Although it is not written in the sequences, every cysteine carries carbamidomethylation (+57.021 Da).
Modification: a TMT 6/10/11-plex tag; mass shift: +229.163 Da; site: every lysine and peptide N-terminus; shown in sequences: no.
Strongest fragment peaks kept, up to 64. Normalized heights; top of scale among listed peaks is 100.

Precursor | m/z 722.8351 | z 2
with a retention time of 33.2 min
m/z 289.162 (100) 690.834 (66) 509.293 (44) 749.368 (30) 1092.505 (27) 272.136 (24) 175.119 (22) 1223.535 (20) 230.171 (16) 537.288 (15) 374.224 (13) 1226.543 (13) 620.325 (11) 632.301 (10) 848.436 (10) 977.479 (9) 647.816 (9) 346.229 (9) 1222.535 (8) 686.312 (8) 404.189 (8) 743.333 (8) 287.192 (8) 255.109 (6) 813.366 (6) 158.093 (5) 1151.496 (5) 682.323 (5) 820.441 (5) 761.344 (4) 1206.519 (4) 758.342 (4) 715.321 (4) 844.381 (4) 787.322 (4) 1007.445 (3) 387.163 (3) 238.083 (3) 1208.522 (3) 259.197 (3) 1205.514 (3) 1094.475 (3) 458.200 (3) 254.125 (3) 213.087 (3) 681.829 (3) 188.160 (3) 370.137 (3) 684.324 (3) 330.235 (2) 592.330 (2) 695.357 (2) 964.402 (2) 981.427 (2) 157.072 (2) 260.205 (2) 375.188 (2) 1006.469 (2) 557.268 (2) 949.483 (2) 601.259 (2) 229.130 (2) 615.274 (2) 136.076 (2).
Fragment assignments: 136.08 [immonium Y], 158.09 [y1-NH3], 175.12 [y1], 230.17 [whole tag], 259.20 [a1], 272.14 [y2-NH3], 287.19 [b1], 289.16 [y2], 346.23 [a2], 374.22 [b2], 387.16 [y3-NH3], 404.19 [y3], 509.29 [a3], 537.29 [b3], 615.27 [y5-NH3], 620.33 [b4-CH4SO], 632.30 [y5], 684.32 [b4], 690.83 [prec-CH4SO²⁺], 743.33 [y6-H2O], 749.37 [b5-CH4SO], 761.34 [y6], 813.37 [b5], 844.38 [y7-CH4SO], 848.44 [b6-CH4SO], 977.48 [b7-CH4SO], 1007.45 [y8-CH4SO], 1092.51 [b8-CH4SO], 1094.48 [y9-CH4SO]
Leading candidate: GSYM[Oxidation]EVEDNR
Conf.: confident
Error: +3.7 ppm; Intensity explained: 76%; Bonds covered: 8 of 9; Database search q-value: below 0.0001; Protein: Aquaporin-4 (Aqp4, P55088); Protein positions: 275-284; Taxon: Mus musculus; Precursor neutral mass: 1443.656 Da; Order not shown by the fragments: V6-E7

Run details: Organism: Mus musculus. Sample conditions: material: spinal cord, Triton X-100 insoluble fraction; extract: 0.5% Triton X-100 insoluble fraction. The sample was digested using trypsin. Spectra from Orbitrap Fusion Lumos.